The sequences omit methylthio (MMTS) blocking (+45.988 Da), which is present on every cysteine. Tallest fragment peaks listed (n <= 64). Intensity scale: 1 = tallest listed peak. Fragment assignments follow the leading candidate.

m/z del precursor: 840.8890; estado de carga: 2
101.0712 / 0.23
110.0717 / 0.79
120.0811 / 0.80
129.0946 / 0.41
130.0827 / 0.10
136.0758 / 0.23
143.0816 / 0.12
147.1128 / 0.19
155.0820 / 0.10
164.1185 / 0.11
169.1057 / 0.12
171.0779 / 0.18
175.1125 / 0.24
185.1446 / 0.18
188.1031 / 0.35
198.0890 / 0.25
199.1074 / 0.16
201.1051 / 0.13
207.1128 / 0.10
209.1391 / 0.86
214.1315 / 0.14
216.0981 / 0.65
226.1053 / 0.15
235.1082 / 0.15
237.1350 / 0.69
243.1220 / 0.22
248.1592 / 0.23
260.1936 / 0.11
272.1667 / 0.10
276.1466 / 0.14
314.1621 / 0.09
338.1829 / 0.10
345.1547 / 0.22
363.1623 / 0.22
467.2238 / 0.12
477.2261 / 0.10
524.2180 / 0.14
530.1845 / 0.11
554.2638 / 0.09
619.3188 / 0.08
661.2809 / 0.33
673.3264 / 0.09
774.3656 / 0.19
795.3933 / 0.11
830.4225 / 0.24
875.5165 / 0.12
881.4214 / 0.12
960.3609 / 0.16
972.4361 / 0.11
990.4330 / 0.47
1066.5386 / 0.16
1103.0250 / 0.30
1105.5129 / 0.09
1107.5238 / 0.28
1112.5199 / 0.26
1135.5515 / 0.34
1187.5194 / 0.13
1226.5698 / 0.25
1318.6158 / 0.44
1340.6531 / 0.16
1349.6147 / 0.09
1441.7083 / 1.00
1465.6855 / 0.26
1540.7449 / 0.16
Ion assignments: 120.08 immonium F, 110.07 immonium H, 216.10 b2, 990.43 y8, 1318.62 y11, 188.10 a2, 661.28 y5, 1465.69 y12, 198.09 b2-H2O, 101.07 immonium Q, 345.15 b3-H2O, 363.16 b3, 774.37 y6, 524.22 y4, 467.22 int. SELH, 530.18 int. HCDK, 972.44 y8-H2O, 260.19 y2, 673.33 b6-H2O
Match: NTFSQLSELHCDKL
Probability correct: 99%
Lower-ranked matches: -
Modified residues: only the fixed ones | Monoisotopic mass: 1679.7647 Da | Precursor mass error: -0.8 ppm | Intensity explained: 38% | Bonds covered: 7 of 13 | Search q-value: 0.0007 | Cleavage: one end was not made by the enzyme | Order not fixed by the main ion series: N1-T2, S4-L6, S7-E8, C11-D12, K13-L14

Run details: Species of origin: Gallus gallus. Conditions of this sample: strain: specific-pathogen-free White Leghorn; material: spleen; time: 4 days post-infection. The protein sample was treated with trypsin for digestion. The instrument was Q Exactive.